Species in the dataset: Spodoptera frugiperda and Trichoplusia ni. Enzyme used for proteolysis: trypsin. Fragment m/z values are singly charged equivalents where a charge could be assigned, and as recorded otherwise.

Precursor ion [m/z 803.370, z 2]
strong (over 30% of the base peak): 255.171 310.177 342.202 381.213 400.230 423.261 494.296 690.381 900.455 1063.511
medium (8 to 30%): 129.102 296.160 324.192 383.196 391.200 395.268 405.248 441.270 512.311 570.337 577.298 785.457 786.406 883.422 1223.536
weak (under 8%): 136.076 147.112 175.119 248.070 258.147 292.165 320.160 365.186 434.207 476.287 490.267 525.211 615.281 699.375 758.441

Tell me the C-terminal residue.
It is arginine (R).

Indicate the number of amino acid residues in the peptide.
14 residues long.

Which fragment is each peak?
y1	175.119
y3	400.230
y5	570.337
y6	699.375
y7	786.406
y8	900.455
y9	1063.511
y10	1223.536
b3	296.160
b4	383.196
y8-NH3	883.422
b4-H2O	365.186
b5-H2O	525.211
imm. Y	136.076

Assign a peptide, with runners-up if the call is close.
(pyro)-QLASC(cam)YNSEGLPQR [99%]

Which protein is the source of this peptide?
Laminin subunit gamma-1 (LOC113499965, A0A7E5W6Z5, Trichoplusia ni), residues 34 to 47.